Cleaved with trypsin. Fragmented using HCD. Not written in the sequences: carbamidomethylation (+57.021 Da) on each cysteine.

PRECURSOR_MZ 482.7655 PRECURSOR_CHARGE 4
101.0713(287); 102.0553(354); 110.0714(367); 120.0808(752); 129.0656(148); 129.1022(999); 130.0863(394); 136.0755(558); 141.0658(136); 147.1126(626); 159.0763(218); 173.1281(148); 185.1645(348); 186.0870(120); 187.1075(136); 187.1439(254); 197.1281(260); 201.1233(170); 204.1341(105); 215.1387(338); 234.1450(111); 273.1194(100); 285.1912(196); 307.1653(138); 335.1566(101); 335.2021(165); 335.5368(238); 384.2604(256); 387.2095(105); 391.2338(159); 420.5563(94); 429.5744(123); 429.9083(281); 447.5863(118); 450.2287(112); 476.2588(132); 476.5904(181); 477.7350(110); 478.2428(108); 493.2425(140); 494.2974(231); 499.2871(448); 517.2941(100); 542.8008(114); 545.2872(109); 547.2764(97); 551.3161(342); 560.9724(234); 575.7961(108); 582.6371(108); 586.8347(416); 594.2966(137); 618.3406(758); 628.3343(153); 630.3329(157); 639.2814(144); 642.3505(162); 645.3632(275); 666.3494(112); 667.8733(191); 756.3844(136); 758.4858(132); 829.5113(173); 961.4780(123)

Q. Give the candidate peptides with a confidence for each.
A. KGVVDEQANSAALKEQLK
Confidence in the match: 99%

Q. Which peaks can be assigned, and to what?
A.
129.1022  y1-H2O
147.1126  y1
499.2871  b5
586.8347  y11 2+
130.0863  y1-NH3
102.0553  imm(E)
551.3161  y10 2+
101.0713  imm(Q)
384.2604  b4
494.2974  y9 2+
285.1912  b3
829.5113  y7
642.3505  y12-NH3 2+
628.3343  b6
756.3844  b7
758.4858  y6
542.8008  y10-NH3 2+
517.2941  y4
273.1194  ANS internal

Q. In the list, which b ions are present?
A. b3, b4, b5, b6 and b7.